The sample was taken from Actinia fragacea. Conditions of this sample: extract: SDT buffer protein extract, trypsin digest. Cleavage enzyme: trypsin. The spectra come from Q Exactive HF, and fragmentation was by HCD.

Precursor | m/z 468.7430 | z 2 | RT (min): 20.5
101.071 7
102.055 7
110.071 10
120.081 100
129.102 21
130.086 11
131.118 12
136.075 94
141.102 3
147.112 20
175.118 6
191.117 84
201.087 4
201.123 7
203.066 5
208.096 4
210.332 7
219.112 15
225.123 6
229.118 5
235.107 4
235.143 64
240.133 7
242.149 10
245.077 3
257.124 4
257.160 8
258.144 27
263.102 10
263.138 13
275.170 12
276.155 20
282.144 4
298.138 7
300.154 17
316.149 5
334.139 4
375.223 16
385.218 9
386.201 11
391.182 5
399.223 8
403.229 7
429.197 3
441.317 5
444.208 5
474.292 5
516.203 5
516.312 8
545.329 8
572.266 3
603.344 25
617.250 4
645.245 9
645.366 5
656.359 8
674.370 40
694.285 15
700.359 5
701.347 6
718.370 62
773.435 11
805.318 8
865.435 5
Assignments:
101.071: imm Q
120.081: imm F
129.102: y1-H2O+
130.086: y1-NH3+
147.112: y1+
191.117: a2+
201.123: int(SL)
203.066: int(DS)
219.112: b2+
235.107: int(FD-CO)
242.149: int(LQ)
257.124: int(QQ)
257.160: y2-H2O+
258.144: y2-NH3+
263.102: int(FD)
275.170: y2+
298.138: int(DSL-H2O)
316.149: int(DSL)
334.139: b3+
385.218: y3-H2O+
386.201: y3-NH3+
403.229: y3+
444.208: int(DSLQ)
516.312: y4+
603.344: y5+
700.359: y6-H2O+
701.347: y6-NH3+
718.370: y6+
865.435: y7+
Suggested sequence: AFDSLQQK [firm]
Chemical formula: C41H65N11O14; Monoisotopic mass: 935.4712 Da; Error: +0.2 ppm; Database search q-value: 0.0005; From protein: Tetraspanin (LOC116307441, A0A6P8J1T2); Location: 137-144; Neutral mass: 935.471 Da
Further peaks fit a co-eluting peptide: YVEAVVEK (2+, m/z 468.76): b2+ 263.138, y2+ 276.155, y3+ 375.223, y4+ 474.292, y5+ 545.329, y6+ 674.370, y7+ 773.435